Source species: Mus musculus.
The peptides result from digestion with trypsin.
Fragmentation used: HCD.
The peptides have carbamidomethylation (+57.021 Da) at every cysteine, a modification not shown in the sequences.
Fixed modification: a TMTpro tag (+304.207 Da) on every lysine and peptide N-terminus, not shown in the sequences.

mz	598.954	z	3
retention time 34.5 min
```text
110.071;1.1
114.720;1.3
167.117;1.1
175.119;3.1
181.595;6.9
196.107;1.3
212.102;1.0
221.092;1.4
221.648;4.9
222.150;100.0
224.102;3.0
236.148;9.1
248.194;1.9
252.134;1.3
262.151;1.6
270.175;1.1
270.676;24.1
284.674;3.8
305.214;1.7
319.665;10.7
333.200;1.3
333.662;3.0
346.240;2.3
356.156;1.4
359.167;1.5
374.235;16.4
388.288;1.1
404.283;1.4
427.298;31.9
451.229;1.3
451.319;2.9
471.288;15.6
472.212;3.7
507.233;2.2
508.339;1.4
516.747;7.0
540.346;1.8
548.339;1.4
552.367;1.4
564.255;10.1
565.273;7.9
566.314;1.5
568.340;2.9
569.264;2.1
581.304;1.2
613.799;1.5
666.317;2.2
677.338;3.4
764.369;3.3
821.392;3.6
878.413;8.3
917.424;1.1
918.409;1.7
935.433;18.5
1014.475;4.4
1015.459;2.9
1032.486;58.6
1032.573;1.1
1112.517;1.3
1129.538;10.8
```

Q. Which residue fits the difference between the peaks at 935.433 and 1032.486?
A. The spacing comes out at 97.053. That corresponds to proline (P), residue mass 97.053.

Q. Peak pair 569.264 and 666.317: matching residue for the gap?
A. The peaks are 97.053 apart, matching proline (P) with residue mass 97.053.

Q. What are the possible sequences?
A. S(ph)PPPPGGGSLGMNSR (prob. 99%)

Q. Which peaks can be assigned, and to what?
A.
y1	175.12
internal PGG	212.10
internal PPG	252.13
y2	262.15
tag ion	305.21
internal PGGGS	356.16
y3-NH3	359.17
b2-H3PO4	471.29
b1	472.21
y4	507.23
y11 2+	516.75
y5	564.26
y12 2+	565.27
b3-H3PO4	568.34
b2	569.26
y13 2+	613.80
b3	666.32
y6	677.34
y7	764.37
y8	821.39
y9	878.41
y10-H2O	917.42
y10-NH3	918.41
y10	935.43
y11-H2O	1014.48
y11-NH3	1015.46
y11	1032.49
y12-NH3	1112.52
y12	1129.54

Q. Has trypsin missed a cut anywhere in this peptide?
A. Missed sites: 0.

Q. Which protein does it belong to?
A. Myocyte-specific enhancer factor 2A (Mef2a, Q60929), residues 253 to 267.

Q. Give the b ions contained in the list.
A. b1, b2 and b3.